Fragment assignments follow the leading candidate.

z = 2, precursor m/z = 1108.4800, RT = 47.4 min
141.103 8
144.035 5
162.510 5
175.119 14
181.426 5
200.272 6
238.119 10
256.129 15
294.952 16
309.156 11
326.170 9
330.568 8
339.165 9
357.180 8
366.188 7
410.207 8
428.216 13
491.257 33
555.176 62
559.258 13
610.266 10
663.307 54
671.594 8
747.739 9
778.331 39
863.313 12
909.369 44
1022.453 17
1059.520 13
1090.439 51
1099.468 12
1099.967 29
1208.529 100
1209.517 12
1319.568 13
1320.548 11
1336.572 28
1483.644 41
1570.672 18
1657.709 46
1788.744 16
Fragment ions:
141.10 a2
175.12 y1
238.12 b3-H2O
256.13 b3
309.16 b4-H2O
410.21 b5-H2O
428.22 b5
491.26 y4
559.26 b6
663.31 y6
778.33 y7
909.37 y8
1022.45 y9
1099.47 precursor-H2O^2
1099.97 precursor-NH3^2
1208.53 y11
1319.57 y12-NH3
1336.57 y12
1483.64 y13
1570.67 y14
1657.71 y15
1788.74 y16
Match: APSATMSSFQGELMDGDQTSR - fairly high
Elemental formula: C89H142N26O36S2; Monoisotopic mass: 2214.9521 Da; From protein: E3 ubiquitin-protein ligase RNF34 (RNF34, Q969K3); Residues: 185-205; Species: Homo sapiens; Observed mass: 2214.945 Da; Order not fixed by the main ion series: A1-S3, A4-T5, G11-E12, G16-D17, Q18-S20

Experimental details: The material is from Homo sapiens. Dissociation method: HCD.